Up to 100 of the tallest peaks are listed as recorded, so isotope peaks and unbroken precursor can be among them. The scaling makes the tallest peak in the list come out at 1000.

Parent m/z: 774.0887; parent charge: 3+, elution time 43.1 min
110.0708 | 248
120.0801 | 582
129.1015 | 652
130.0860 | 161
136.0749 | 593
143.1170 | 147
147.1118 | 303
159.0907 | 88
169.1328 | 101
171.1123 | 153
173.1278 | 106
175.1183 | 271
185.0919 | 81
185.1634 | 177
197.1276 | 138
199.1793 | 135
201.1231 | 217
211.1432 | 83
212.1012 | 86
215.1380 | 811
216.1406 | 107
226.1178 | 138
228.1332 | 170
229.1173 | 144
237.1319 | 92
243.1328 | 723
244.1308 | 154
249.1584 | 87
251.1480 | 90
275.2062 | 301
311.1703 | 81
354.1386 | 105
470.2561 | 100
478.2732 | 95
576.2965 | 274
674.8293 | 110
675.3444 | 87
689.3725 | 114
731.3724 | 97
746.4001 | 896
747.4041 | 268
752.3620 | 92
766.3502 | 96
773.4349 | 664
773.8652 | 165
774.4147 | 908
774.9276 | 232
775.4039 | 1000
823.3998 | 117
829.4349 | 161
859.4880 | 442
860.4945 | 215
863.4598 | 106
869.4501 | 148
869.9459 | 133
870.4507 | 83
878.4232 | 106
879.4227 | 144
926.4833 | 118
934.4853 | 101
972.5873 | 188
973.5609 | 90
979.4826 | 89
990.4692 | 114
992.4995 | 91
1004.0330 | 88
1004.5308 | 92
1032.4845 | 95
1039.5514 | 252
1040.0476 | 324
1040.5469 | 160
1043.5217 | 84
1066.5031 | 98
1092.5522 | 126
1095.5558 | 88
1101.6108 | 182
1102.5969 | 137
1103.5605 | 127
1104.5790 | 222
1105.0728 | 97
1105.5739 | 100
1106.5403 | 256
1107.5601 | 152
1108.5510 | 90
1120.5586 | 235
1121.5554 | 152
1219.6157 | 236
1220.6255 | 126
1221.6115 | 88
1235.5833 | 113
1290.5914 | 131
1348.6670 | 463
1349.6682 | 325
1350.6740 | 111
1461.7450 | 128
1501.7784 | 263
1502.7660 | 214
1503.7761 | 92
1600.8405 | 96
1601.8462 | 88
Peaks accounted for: 147.1118 y1, 275.2062 y2, 576.2965 y5, 689.3725 y6, 746.4001 y7, 859.4880 y8, 972.5873 y9, 1101.6108 y10, 1501.7784 y14, 1600.8405 y15, 869.4501 y16 2+, 1004.0330 y19 2+, 1039.5514 y20 2+, 243.1328 b2, 470.2561 b5, 1120.5586 b11, 1219.6157 b12, 1348.6670 b13, 674.8293 b13 2+, 1461.7450 b14, 731.3724 b14 2+, 129.1015 y1-H2O, 130.0860 y1-NH3, 478.2732 y9-NH3 2+, 215.1380 a2, 143.1170 internal-LG-CO, 171.1123 internal-LG, 201.1231 internal-EV-CO, 228.1332 internal-AGV, 229.1173 internal-EV, 237.1319 internal-HV, 251.1480 internal-IH, 110.0708 H immonium, 216.1406 a2 13C, 747.4041 y7 13C, 860.4945 y8 13C, 869.9459 y16 2+ 13C, 870.4507 y16 2+ 13C2, 1004.5308 y19 2+ 13C, 1040.0476 y20 2+ 13C, 1040.5469 y20 2+ 13C2, 1121.5554 b11 13C, 1220.6255 b12 13C, 1349.6682 b13 13C, 1350.6740 b13 13C2, 1601.8462 y15 13C
Putative peptide: IEAGVIHVGDEVEILGLGEDKK
Estimated confidence: 0.99
Other candidates: nothing close
PTMs: none; Formula: C102H170N26O35; Monoisotopic mass: 2319.2322 Da; Error: +5.2 ppm; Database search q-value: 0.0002; Neutral mass: 2319.244 Da; Stretches of unproven order: I1-E2, G4-V5, G9-E11, G18-D20

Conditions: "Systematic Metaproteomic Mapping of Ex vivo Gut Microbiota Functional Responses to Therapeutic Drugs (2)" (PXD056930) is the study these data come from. Protein cleavage by trypsin. The mass spectrometer used was Orbitrap Exploris 480, with HCD as the fragmentation method.